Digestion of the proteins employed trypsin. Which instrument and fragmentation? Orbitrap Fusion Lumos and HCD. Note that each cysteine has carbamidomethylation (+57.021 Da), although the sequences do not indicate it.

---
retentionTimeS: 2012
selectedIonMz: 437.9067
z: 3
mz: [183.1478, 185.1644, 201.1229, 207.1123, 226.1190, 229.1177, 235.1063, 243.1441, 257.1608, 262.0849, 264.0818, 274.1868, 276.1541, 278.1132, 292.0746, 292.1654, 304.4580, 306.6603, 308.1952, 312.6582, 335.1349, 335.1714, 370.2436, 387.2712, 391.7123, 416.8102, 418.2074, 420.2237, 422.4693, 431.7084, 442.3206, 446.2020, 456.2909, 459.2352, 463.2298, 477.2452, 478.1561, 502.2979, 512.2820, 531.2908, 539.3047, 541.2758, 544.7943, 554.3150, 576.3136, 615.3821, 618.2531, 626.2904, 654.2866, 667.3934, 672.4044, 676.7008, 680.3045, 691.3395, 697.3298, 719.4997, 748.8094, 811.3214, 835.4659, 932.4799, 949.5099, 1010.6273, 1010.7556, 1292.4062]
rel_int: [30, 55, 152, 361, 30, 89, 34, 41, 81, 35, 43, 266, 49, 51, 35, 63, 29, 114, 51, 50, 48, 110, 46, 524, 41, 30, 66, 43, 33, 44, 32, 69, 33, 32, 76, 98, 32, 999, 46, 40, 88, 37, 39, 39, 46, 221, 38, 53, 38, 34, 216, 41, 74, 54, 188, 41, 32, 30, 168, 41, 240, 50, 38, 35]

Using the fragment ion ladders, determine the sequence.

Converting the precursor at m/z 437.9067 (3+) to neutral mass gives 1310.698 Da.

The y ions, taken from the C-terminus, build up from water plus a proton (19.018):
y2 274.1868: +255.1690 = a gap that may be R + V (this step gives no order)
y3 387.2712: +113.0844 = L/I
y4 502.2979: +115.0267 = D
y5 615.3821: +113.0842 = L/I
y6 672.4044: +57.0223 = G
y7 835.4659: +163.0615 = Y
y8 949.5099: +114.0440 = N
MH+ minus the last y ion: 362.20 = an unassigned stretch

b ions read from the N-terminal end; the starting point is a proton (1.007):
b2 235.1063: +234.0990 = a gap that may be A + Y, or F + S, or H + P (this step gives no order)
b4 477.2452: +242.1389 = a gap that may be E + L/I, or K + N (this step gives no order)
b6 697.3298: +220.0846 = a gap that may be G + Y (this step gives no order)

Between the cleavages of b 235.1063 and y 949.5099, by the precursor mass: 128.10 = K

From these steps alone: <gap 234.0990>KNYGLDL<gap 255.1690>. L = Leu or Ile.

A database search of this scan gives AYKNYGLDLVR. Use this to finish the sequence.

- AY: calculated 234.100, observed 234.0990
- VR: calculated 255.170, observed 255.1690
The whole peptide comes to 1310.698 Da, against 1310.698 measured.

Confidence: 99%
Explained peaks:
ion	m/z
y4	502.2979
y3	387.2712
a2	207.1123
y2	274.1868
y8	949.5099
y5	615.3821
y6	672.4044
b6	697.3298
y7	835.4659
int. LD-CO	201.1229
b4	477.2452
int. LD	229.1177
y9²⁺	539.3047
y2-NH3	257.1608
int. KNYG	463.2298
b6-NH3	680.3045
int. YK	292.1654
int. NY	278.1132
y5²⁺	308.1952
int. NYG	335.1349
y3-NH3	370.2436
int. KN	243.1441
y8-NH3	932.4799
b2	235.1063
b4-H2O	459.2352